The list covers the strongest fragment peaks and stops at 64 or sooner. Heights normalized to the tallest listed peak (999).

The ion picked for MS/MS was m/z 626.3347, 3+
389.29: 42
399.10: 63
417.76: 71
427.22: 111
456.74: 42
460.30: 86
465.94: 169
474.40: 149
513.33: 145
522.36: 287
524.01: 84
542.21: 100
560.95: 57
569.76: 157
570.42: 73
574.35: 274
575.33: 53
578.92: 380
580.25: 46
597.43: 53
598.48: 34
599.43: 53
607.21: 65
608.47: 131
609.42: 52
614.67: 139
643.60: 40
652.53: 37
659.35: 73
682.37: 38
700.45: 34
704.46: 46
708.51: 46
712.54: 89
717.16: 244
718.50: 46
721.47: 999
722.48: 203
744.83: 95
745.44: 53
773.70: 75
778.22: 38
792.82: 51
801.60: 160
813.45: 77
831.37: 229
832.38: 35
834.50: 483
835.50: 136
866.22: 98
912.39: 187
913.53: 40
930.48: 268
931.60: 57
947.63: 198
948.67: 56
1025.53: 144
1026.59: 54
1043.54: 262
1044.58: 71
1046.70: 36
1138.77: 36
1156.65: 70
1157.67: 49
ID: ESDLDSAIVLIFNAIEK
Estimated confidence: 0.99
Modifications: none
Monoisotopic mass: 1875.9830 Da
Precursor error: -0.4 ppm
Intensity explained: 78%
Neutral mass: 1875.982 Da
Marked peaks: y_3 = 389.29 | y_7 2+ = 417.76 | b_4-H2O = 427.22 | b_9-H2O 2+ = 456.74 | y_4 = 460.30 | b_9 2+ = 465.94 | y_8 2+ = 474.40 | b_10-H2O 2+ = 513.33 | b_10 2+ = 522.36 | y_9 2+ = 524.01 | b_5-H2O = 542.21 | y_5 = 574.35 | y_5 iso1 = 575.33 | b_11 2+ = 578.92 | b_12 2+ = 652.53 | y_12 2+ = 659.35 | y_13 2+ = 717.16 | y_6 = 721.47 | y_6 iso1 = 722.48 | b_14 2+ = 744.83 | y_14 2+ = 773.70 | b_15 2+ = 801.60 | b_8 = 831.37 | b_8 iso1 = 832.38 | y_7 = 834.50 | y_7 iso1 = 835.50 | b_16 2+ or y_16-NH3 2+ = 866.22 | b_9 = 930.48 | b_9 iso1 = 931.60 | y_8 = 947.63 | y_8 iso1 = 948.67 | b_10-H2O = 1025.53 | b_10-H2O iso1 = 1026.59 | b_10 = 1043.54 | b_10 iso1 = 1044.58 | y_9 = 1046.70 | b_11 = 1156.65 | b_11 iso1 = 1157.67

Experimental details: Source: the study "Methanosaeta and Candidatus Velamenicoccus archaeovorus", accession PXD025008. Recorded for this sample: run type: fraction series; organism: Methanosaeta and Candidatus Velamenicoccus archaeovorus (enrichment culture); material: cells; medium: methanogenic medium with limonene as carbon source; fraction: gel slice 10. The proteins were cleaved with trypsin. Measured on LTQ Orbitrap Velos (CID). The fragment scans are low resolution (about ±0.5 m/z).